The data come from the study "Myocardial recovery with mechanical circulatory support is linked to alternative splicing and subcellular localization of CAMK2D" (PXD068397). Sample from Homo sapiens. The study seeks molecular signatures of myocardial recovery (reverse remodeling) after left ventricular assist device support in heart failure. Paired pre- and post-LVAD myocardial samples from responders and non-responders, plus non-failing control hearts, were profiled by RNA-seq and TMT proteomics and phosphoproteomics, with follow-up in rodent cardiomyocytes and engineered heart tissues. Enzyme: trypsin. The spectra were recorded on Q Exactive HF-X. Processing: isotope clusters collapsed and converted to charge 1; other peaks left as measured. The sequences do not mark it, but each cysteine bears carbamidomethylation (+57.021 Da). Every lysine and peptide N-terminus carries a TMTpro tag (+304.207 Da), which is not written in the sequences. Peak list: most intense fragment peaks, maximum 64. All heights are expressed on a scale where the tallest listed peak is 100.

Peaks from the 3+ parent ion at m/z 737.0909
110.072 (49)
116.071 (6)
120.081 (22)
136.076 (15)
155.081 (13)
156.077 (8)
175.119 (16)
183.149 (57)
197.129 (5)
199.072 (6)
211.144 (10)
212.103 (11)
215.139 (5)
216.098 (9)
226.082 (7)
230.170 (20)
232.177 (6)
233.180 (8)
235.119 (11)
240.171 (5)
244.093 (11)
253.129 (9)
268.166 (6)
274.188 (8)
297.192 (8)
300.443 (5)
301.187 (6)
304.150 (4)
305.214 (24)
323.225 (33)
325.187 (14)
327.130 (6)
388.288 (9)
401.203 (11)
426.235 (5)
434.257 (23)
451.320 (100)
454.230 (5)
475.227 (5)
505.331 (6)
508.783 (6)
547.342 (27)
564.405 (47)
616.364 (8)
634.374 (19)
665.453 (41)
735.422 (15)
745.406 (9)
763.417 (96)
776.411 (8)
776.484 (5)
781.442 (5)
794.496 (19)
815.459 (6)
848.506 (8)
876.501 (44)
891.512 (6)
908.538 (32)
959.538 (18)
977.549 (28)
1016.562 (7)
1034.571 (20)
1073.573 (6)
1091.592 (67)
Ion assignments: 451.320: y1 +K; 564.405: y2 +L; 665.453: y3 +T; 794.496: y4 +E; 908.538: y5 +N; 434.257: b1 +E; 547.342: b2 +I; 634.374: b3 +S; 763.417: b4 +E; 876.501: b5 +I; 977.549: b6 +T; 1034.571: b7 +G; 1091.592: b8 +G; 776.484: y4-H2O; 891.512: y5-NH3; 616.364: b3-H2O; 745.406: b4-H2O; 959.538: b6-H2O; 1016.562: b7-H2O; 1073.573: b8-H2O; 735.422: a4; 848.506: a5; 155.081: internal-GP; 183.149: internal-PI-CO; 197.129: internal-IT-H2O; 211.144: internal-PI; 212.103: internal-GGP; 215.139: internal-IT; 216.098: internal-TGG; 226.082: internal-NE-H2O; 244.093: internal-NE; 268.166: internal-GPI; 325.187: internal-PIN; 401.203: internal-EITG; 454.230: internal-PINE; 305.214: tag ion
Call: EISEITGGPINETLK
Chance of being right: 99%
Mods: only the fixed ones | Molecular formula: C85[13C]14H167N19[15N]4O32 | Precursor error: +0.5 ppm | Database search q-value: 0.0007 | Organism: Homo sapiens | Measured neutral mass: 2208.251 Da | Order not fixed by the main ion series: P9-I10